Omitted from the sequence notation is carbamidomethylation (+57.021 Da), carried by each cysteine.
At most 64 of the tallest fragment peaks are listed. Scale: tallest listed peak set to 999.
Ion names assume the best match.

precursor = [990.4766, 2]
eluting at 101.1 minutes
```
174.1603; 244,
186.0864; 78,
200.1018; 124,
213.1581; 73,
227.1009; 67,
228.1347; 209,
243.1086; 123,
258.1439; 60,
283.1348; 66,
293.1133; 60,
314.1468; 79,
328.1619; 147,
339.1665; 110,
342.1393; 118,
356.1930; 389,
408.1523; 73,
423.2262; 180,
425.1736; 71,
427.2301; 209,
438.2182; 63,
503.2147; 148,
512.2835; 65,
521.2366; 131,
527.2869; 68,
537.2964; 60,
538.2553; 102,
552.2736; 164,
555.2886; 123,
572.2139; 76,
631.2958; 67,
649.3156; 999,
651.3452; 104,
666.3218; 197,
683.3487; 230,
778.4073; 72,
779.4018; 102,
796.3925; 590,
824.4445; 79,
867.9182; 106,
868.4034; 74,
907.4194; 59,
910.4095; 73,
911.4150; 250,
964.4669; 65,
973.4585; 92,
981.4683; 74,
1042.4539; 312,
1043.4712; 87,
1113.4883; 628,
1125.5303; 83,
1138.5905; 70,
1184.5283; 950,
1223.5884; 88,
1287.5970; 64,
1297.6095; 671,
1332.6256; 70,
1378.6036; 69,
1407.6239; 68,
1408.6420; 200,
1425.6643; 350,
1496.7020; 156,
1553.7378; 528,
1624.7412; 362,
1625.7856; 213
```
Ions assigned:
  423.2262 y3
  552.2736 y4
  649.3156 y5
  796.3925 y6
  911.4150 y7
  1042.4539 y8
  1113.4883 y9
  1184.5283 y10
  1297.6095 y11
  1425.6643 y12
  1496.7020 y13
  1553.7378 y14
  1624.7412 y15
  228.1347 b2
  356.1930 b3
  427.2301 b4
  555.2886 b6
  683.3487 b7
  258.1439 y2-H2O
  1408.6420 y12-NH3
  867.9182 y16-H2O++
  868.4034 y16-NH3++
  339.1665 b3-NH3
  538.2553 b6-NH3
  666.3218 b7-NH3
  778.4073 b8-H2O
  779.4018 b8-NH3
  981.4683 prec-H2O++
  200.1018 internal QA
  227.1009 internal PE
  243.1086 internal NQ
  314.1468 internal NQA
  328.1619 internal QAGA
  503.2147 internal PEFE
  521.2366 internal FPEF
Best match: LNQAGAQIAAMDFPEFEK
Match confidence: 99%
Could also be: none found
PTMs: none | Chemical formula: C88H134N22O28S | Monoisotopic mass: 1978.9459 Da | Error: -3.6 ppm | Cleavages seen: 14 of 17 | Residues whose order the peaks leave open: L1-N2, F16-K18

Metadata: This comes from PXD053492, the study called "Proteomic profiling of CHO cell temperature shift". The sample analysed here came from Cricetulus griseus. Experimental condition: strain: CHO-K1 (monoclonal antibody producing); material: cells; medium: SFM-II; treatment: 37 °C (no shift). The protein sample was treated with trypsin for digestion. Setup: Orbitrap Eclipse, HCD.